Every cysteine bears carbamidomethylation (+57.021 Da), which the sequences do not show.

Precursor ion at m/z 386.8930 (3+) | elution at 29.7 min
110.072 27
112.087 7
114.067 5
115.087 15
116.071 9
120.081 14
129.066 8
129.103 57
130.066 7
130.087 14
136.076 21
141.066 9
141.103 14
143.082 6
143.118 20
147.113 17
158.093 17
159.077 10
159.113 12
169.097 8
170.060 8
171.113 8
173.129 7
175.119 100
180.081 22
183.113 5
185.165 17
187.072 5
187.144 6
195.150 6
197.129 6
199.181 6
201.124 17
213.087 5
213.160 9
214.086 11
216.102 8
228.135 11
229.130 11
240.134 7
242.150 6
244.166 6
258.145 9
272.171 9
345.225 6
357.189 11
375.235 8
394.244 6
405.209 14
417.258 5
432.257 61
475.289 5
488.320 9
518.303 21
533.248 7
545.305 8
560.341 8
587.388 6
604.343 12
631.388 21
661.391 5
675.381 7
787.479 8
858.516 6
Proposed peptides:
  NSVAGVLTNKR | 0.99
Modified residues: none
Monoisotopic mass: 1157.6517 Da
Precursor error: +4.7 ppm
Protein match: Zinc finger C2HC domain-containing protein 1A (Zc2hc1a, Q8BJH1)
Location: 250-260
Organism: Mus musculus
Order taken from the database: N1-V3, G5-V6, N9-K10
Fragment annotation:
m/z 175.119: y1
m/z 631.388: y5
m/z 518.303: y4
m/z 158.093: y1-NH3
m/z 228.135: VAG internal
m/z 258.145: SVA internal
m/z 787.479: y7
m/z 112.087: imm. R-NH3
m/z 240.134: SVA-H2O internal
m/z 858.516: y8
m/z 394.244: y7++
m/z 417.258: y3

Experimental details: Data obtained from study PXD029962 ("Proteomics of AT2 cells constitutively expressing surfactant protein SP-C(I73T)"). The origin of the sample is Mus musculus. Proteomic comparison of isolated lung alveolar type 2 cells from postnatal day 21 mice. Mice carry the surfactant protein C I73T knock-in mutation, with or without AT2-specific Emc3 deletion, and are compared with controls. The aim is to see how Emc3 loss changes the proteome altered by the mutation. AT2 cells isolated, proteins extracted by MPLEx, reduced, alkylated, trypsin digested, C18 desalted; nanoLC (70 cm C18) on Q Exactive HF-X, data-dependent HCD, label-free. Experimental condition: strain: C57BL/6J; material: isolated lung alveolar type 2 cells; genotype: Sftpc I73T knock-in (I73T/CreERT). The digest was prepared with trypsin. Tandem mass spectra were obtained by HCD.